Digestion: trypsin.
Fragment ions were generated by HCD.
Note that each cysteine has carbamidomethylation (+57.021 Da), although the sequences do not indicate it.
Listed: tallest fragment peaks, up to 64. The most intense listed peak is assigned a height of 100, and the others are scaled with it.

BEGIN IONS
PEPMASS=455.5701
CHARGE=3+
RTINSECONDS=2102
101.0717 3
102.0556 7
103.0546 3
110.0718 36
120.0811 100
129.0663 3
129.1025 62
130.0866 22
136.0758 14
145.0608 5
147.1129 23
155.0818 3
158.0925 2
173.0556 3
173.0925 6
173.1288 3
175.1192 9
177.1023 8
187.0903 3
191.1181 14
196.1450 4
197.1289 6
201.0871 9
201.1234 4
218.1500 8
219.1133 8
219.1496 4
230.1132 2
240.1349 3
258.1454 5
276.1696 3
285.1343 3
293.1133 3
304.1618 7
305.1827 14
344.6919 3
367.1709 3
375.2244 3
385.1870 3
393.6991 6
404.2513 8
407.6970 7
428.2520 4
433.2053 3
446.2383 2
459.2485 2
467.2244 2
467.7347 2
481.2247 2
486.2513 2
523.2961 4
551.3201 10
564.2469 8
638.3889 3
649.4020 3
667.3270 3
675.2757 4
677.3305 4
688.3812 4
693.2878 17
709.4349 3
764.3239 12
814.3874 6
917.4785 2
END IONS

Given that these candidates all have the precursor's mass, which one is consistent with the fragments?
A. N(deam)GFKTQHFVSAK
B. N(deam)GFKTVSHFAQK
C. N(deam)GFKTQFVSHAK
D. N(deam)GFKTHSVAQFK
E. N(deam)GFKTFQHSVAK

Option A. Matched b and y fragment ions: 15 for A, 5 for B, 9 for C, 5 for D and 8 for E.

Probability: 99%
Explained peaks:
- immonium F, 120.0811
- y1-H2O, 129.1025
- immonium H, 110.0718
- y1, 147.1129
- y1-NH3, 130.0866
- y3, 305.1827
- y5, 551.3201
- y4, 404.2513
- y2, 218.1500
- b7²⁺, 407.6970
- b7, 814.3874
- int VSA, 258.1454
- a2, 145.0608
- y6, 688.3812
- y9²⁺, 523.2961
- b6, 677.3305
- y2-NH3, 201.1234
- int FK, 276.1696
- int HF, 285.1343
- int VSA-H2O, 240.1349
- int TQH, 367.1709
- immonium Q, 101.0717
- b2, 173.0556
- y6²⁺, 344.6919
- y8²⁺, 459.2485
- y8, 917.4785
- int TQ, 230.1132
- b8²⁺, 481.2247